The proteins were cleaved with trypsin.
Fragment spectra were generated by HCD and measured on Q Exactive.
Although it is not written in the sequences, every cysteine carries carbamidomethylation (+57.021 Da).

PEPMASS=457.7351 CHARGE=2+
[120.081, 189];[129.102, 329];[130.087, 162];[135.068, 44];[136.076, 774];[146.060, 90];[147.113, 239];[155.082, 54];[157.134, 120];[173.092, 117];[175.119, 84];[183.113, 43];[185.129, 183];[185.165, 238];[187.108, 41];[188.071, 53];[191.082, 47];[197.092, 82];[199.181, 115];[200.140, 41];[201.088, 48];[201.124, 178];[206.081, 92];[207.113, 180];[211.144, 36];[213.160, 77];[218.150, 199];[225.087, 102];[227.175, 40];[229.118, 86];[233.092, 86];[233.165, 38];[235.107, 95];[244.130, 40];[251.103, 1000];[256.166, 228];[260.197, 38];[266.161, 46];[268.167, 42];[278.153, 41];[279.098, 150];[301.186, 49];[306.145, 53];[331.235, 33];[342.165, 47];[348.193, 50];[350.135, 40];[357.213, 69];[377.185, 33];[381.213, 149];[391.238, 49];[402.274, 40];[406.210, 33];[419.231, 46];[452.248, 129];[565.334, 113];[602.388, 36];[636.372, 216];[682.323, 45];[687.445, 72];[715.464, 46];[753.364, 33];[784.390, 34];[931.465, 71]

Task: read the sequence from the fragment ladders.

From precursor m/z 457.7351 and charge 2+, the neutral mass comes to 913.456 Da.

Reading from the C-terminal end, the y series starts at water plus a proton (19.018):
y1 147.113: +128.095 = K
y2 218.150: +71.037 = A
y3 381.213: +163.063 = Y
y4 452.248: +71.035 = A
y5 565.334: +113.086 = L/I
y6 636.372: +71.038 = A
From: last y ion; to: whole peptide (MH+); difference: 278.09 = maybe D + Y, or F + M, or M + M(+15.99); order not shown

b ions: N-terminus first, starting mass one proton (1.007):
b2 279.098: +278.091 = maybe D + Y, or F + M, or M + M(+15.99); order not shown
b3 350.135: +71.037 = A

Partial sequence: [gap 278.091]ALAYAK. L is written for L/I.

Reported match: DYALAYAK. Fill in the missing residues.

DY accounts for the 278.091 gap (calc. 278.090).
Its calculated mass is 913.455 Da, and the precursor gives 913.456.

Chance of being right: 99%
Ion assignments: 129.102 -> y1-H2O, 130.087 -> y1-NH3, 136.076 -> immonium Y, 147.113 -> y1, 157.134 -> internal-AL-CO, 185.129 -> internal-AL, 200.140 -> y2-H2O, 201.124 -> y2-NH3, 207.113 -> internal-YA-CO, 218.150 -> y2, 235.107 -> internal-YA, 251.103 -> a2, 256.166 -> internal-ALA, 279.098 -> b2, 306.145 -> internal-AYA, 348.193 -> internal-YAL, 350.135 -> b3, 381.213 -> y3, 419.231 -> internal-YALA, 452.248 -> y4, 565.334 -> y5, 636.372 -> y6